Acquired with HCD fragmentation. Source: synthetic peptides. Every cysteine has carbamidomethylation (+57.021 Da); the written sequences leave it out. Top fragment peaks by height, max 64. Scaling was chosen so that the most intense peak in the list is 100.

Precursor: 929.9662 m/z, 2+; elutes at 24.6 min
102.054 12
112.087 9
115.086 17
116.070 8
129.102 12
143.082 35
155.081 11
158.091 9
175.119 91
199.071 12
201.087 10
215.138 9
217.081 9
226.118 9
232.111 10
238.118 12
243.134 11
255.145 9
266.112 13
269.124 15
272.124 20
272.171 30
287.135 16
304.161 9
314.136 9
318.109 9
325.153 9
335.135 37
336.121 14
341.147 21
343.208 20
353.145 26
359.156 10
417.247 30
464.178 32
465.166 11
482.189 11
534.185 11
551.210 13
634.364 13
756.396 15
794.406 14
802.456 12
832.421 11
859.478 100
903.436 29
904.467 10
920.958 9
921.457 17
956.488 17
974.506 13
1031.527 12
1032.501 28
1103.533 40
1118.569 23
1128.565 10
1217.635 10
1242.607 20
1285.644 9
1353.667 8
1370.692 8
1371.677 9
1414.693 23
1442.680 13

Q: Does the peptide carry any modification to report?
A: Nope.

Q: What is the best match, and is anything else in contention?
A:
* AAESLQRAEATNAELER: 99%

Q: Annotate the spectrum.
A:
102.054 immonium E
112.087 immonium R-NH3
115.086 a2+
143.082 b2+
158.091 y1-NH3+
175.119 y1+
199.071 internal-ES-H2O
201.087 internal-AE
215.138 internal-EL-CO
217.081 internal-ES
243.134 internal-EL
272.124 b3+
287.135 y2-NH3+
304.161 y2+
341.147 b4-H2O+
359.156 b4+
417.247 y3+
756.396 b7+
794.406 y14++
832.421 y7+
920.958 prec-H2O++
921.457 prec-NH3++
956.488 b9+
1032.501 y9+
1103.533 y10+
1128.565 b11+
1242.607 b12+
1414.693 a14+
1442.680 b14+

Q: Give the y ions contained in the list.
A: y1, y2, y3, y7, y9, y10 and y14.

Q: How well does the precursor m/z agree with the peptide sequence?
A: The m/z should be 929.9663 in theory, so the error is -0.1 ppm.